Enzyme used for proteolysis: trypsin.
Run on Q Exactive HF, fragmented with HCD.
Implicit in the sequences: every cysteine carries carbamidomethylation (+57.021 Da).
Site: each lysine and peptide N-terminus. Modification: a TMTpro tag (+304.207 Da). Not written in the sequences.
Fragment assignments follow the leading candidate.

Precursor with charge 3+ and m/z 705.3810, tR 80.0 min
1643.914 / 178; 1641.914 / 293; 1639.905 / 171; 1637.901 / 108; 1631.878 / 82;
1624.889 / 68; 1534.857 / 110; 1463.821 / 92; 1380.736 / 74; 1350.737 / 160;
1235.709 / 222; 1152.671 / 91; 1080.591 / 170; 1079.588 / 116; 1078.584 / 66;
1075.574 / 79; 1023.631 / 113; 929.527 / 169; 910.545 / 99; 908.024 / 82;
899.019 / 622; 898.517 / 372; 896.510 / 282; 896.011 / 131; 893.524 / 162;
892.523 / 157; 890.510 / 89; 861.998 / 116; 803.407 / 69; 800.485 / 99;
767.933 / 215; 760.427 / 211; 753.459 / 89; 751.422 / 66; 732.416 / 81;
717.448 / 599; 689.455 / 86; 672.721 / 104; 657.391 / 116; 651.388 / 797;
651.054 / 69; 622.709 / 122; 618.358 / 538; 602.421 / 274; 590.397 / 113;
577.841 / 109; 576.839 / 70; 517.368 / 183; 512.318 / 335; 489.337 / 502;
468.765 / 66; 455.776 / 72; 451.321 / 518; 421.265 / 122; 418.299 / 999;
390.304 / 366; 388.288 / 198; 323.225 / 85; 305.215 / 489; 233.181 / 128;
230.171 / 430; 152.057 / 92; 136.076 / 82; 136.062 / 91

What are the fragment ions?
418.299 b1, 717.448 b4, 451.321 y1, 489.337 b2, 305.215 cleaved tag, 390.304 a1, 512.318 y6-98^2, 602.421 b3, 929.527 b6-64, 421.265 y4^2, 590.397 y2-17, 1023.631 y6-98, 672.721 parent-98^3, 910.545 y5-98, 800.485 b5-64, 1152.671 y7-98, 753.459 y3-17, 689.455 a4, 136.076 imm(Y), 455.776 y5-98^2, 576.839 y7-98^2

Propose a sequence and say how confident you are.
LALDM[Oxidation]EIS[Phospho]AYRK
Conf.: very strong, 99%

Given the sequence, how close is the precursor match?
m/z (calc) = 705.3786; error = +3.4 ppm.

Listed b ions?
b1, b2, b3 and b4.